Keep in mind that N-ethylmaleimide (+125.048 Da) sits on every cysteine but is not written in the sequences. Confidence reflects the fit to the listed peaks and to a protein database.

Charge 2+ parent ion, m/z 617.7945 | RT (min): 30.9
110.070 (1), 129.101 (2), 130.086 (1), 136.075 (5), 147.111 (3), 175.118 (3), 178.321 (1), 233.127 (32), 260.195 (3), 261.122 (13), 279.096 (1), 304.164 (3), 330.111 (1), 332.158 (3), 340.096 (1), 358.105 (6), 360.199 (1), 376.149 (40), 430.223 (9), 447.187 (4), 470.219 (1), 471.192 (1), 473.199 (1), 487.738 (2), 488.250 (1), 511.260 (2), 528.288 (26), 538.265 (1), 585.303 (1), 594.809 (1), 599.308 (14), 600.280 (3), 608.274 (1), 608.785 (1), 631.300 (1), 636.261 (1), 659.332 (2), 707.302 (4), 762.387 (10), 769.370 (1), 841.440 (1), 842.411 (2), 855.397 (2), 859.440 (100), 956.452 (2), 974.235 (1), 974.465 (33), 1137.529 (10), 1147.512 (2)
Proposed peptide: PYDPYAPAGQR
Assignment confidence: confident, 99%
Molecular formula: C56H79N15O17; Calculated monoisotopic mass: 1233.5778 Da; Bond coverage: 8 of 10; Neutral mass: 1233.574 Da; Residues whose order the peaks leave open: P7-A8, G9-Q10
Assignments: 136.075 = imm Y, 175.118 = y1, 233.127 = a2, 261.122 = b2, 279.096 = int(YD), 332.158 = int(PYA), 360.199 = y3, 376.149 = b3, 430.223 = y8++, 447.187 = int(DPYA), 473.199 = b4, 487.738 = y9++, 511.260 = y5-NH3, 528.288 = y5, 608.274 = a5, 608.785 = parent-H2O++, 636.261 = b5, 707.302 = b6, 762.387 = y7, 842.411 = y8-NH3, 859.440 = y8, 956.452 = y9-H2O, 974.465 = y9, 1137.529 = y10

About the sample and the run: Species listed for the study: Yarrowia lipolytica and Rhodotorula toruloides. Sample conditions: strain: IFO0880; material: cells; method: label-free data-dependent acquisition, Orbitrap Fusion Lumos. Digestion of the proteins employed trypsin. How were the ions fragmented? By HCD.